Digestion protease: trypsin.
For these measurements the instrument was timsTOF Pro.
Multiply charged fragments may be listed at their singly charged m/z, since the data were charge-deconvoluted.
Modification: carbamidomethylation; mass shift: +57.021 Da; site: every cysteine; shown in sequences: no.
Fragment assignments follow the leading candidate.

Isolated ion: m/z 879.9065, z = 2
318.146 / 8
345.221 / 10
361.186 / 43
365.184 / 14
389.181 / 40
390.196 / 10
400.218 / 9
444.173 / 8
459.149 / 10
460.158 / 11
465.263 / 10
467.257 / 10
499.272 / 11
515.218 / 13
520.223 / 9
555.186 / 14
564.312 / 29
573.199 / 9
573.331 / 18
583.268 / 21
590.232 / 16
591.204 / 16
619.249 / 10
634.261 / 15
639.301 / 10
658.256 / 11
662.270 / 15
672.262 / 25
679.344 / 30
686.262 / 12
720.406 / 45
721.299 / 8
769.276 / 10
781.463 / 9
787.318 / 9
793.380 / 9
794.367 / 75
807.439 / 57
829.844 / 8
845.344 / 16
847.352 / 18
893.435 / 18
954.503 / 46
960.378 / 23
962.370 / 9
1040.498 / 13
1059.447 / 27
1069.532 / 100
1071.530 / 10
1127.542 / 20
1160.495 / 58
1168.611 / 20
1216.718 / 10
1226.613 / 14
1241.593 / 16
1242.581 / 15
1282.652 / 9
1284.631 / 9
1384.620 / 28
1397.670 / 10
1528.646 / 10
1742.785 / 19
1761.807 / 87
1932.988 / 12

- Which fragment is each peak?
  345.22 y3, 459.15 b4-H2O, 573.20 b6-H2O, 573.33 y5, 591.20 b6, 672.26 b7-H2O, 720.41 y6, 807.44 y7, 954.50 y8, 1069.53 y9, 1168.61 y10, 1282.65 y12, 1397.67 y13

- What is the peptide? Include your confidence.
  EMTDGGVDFSFEVIGR (almost certain, 99%)

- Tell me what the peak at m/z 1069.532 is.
  The m/z 1069.532 peak is y9, meaning the last 9 residues (DFSFEVIGR), charge 1+.

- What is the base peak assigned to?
  It is y9 at m/z 1069.532: the last 9 residues (DFSFEVIGR), charge 1+.

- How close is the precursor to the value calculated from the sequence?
  m/z (calc) = 879.9038; error = +3.1 ppm.